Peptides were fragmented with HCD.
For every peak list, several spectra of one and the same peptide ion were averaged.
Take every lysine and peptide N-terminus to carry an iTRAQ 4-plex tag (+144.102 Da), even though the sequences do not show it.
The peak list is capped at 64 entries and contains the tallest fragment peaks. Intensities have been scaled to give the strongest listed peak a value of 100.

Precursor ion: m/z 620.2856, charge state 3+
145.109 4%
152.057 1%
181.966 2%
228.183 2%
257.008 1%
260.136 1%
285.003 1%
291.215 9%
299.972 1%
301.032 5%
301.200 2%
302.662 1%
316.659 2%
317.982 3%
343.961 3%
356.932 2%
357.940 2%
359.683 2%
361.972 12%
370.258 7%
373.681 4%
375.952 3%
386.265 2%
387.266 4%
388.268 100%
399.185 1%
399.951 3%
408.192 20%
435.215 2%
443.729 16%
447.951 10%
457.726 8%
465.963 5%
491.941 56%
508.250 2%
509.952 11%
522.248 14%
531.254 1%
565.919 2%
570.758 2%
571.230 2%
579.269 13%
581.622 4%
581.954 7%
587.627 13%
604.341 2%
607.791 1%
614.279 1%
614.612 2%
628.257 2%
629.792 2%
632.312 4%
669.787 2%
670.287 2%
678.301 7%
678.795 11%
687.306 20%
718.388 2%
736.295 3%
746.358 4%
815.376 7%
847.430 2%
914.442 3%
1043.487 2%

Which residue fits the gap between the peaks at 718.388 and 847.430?
The peaks are 129.042 apart, matching glutamate (E) with residue mass 129.043.

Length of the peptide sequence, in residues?
13 residues long.

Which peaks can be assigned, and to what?
y1 +K (291.215), y2 +P (388.268), y4 +TD (604.341), y5 +N (718.388), y6 +E (847.430), y9^2 +NS[+79.9663]V (614.279), b1 +D (260.136), b4 +RSE (632.312), b4^2 (316.659), b5 +N (746.358), b5^2 (373.681), b8^2 +S[+79.9663]VE (571.230), b9^2 +N (628.257), b11^2 +TD (736.295), y2-H2O (370.258), b6-H3PO4 (815.376), b6-H3PO4^2 (408.192), b7-H3PO4 (914.442), b7-H3PO4^2 (457.726), b8-H3PO4 (1043.487), b8-H3PO4^2 (522.248), b9-H3PO4^2 (579.269), b10-H3PO4^2 (629.792), b11-H3PO4^2 (687.306), precursor-H3PO4^3 (587.627), precursor-NH3^3 (614.612), intact tag (145.109)

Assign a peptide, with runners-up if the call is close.
DRSENS[+79.9663]VENTDPK 0.99

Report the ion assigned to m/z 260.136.
The m/z 260.136 peak is b1, meaning the first residue (D), charge 1+.